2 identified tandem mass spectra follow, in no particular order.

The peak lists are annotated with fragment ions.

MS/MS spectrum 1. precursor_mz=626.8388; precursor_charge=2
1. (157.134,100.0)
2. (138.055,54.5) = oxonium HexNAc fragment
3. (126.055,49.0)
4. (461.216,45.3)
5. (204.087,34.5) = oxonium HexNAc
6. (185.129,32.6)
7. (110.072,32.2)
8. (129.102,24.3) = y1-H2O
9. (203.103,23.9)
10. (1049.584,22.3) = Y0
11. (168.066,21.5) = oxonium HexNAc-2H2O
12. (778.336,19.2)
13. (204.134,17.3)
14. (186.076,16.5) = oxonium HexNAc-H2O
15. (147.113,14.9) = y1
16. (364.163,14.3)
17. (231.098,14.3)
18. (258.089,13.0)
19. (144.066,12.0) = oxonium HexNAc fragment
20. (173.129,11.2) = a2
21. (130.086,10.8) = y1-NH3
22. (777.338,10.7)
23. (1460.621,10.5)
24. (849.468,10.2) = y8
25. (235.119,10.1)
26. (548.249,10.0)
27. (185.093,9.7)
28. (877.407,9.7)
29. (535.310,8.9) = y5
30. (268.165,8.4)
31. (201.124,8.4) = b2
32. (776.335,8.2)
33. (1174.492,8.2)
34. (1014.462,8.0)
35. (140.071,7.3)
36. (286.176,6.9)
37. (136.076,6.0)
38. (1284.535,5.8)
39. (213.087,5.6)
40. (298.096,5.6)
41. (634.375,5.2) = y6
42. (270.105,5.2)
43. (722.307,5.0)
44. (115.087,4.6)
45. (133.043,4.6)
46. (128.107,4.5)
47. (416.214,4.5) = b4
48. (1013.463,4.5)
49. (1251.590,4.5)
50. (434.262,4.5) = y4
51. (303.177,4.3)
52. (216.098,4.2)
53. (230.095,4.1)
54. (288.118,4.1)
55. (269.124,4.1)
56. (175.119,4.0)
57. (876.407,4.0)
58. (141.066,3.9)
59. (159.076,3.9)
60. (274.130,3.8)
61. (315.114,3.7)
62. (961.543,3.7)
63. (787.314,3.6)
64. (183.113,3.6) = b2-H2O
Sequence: VTSQVTTSVK, carrying O-linked sugar of composition HexNAc1 (+203.079 Da) at an undetermined site (probable)
Neutral mass: 1251.663 Da

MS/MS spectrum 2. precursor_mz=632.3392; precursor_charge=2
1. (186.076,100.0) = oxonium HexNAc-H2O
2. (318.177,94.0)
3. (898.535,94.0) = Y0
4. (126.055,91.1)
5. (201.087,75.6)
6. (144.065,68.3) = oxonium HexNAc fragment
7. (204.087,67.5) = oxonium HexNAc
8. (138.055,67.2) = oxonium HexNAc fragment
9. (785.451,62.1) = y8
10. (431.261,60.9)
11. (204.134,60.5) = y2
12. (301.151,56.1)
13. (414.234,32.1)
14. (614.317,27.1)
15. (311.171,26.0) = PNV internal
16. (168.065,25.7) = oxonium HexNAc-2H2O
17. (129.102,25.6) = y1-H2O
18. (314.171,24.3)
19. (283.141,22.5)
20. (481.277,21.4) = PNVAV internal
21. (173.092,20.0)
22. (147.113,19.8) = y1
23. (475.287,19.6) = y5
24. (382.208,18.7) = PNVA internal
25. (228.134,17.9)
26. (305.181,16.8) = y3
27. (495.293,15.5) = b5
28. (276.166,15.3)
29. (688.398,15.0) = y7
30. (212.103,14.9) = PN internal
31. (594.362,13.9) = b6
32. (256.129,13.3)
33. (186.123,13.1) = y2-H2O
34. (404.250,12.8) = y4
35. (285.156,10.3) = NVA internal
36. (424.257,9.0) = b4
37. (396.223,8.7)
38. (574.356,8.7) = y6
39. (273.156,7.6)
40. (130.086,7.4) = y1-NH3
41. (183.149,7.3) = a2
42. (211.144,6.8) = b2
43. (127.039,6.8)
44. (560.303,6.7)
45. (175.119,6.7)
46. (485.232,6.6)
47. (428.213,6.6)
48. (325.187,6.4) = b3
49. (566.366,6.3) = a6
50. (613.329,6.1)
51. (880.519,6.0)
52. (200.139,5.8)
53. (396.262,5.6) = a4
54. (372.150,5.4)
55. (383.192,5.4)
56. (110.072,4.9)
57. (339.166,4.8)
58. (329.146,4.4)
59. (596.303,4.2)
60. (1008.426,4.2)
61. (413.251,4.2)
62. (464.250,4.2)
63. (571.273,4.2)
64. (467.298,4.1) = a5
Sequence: IPNVAVT[+365.1322]GK (probable)
Mass error: +2.6 ppm | Neutral mass: 1262.664 Da

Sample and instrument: Species listed for the study: Spodoptera frugiperda and Trichoplusia ni. The peptides come from proteins digested with trypsin. Charge deconvolution was applied to those fragments whose charge was readable.